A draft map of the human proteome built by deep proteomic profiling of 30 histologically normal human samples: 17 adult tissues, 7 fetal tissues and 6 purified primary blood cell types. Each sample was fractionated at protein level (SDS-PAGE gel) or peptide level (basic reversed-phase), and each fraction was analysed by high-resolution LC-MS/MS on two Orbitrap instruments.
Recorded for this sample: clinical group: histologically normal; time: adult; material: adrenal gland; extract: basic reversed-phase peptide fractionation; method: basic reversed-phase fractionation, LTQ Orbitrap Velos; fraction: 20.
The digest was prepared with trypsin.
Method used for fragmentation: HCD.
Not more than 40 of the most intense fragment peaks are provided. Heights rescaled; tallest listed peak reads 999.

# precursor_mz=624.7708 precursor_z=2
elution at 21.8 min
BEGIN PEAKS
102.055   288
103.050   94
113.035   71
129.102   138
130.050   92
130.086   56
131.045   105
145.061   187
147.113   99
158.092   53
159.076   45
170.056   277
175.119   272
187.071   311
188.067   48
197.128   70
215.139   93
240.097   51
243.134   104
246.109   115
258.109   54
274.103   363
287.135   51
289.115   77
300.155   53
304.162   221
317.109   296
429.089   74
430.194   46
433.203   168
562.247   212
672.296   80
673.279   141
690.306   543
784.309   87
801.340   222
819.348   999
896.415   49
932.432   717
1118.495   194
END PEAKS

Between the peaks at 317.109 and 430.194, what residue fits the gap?
Taking the difference yields 113.085, in agreement with leucine or isoleucine (L/I), residue mass 113.084.

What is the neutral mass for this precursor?
1247.527 Da, which is the difference m/z − 1.00728 multiplied by 2.

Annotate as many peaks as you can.
175.119 y1 +R, 304.162 y2 +E, 433.203 y3 +E, 562.247 y4 +E, 690.306 y5 +Q, 819.348 y6 +E, 932.432 y7 +L, 1118.495 y9 +GE, 131.045 b1 +[Carbamyl]-S, 188.067 b2 +G, 317.109 b3 +E, 430.194 b4 +L, 158.092 y1-NH3, 287.135 y2-NH3, 672.296 y5-H2O, 673.279 y5-NH3, 801.340 y6-H2O, 170.056 b2-H2O, 103.050 a1, 289.115 a3, 159.076 GE-CO internal, 187.071 GE internal, 215.139 EL-CO internal, 240.097 EQ-H2O internal, 243.134 EL internal, 258.109 EQ internal, 300.155 GEL internal, 102.055 imm. E

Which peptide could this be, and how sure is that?
[Carbamyl]-SGELEQEEER
Posterior probability: 99%

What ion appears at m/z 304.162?
That peak, m/z 304.162, is y2: the last 2 residues (ER), charge 1+.

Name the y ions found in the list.
y1, y2, y3, y4, y5, y6, y7 and y9.

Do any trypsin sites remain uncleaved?
Count: 0.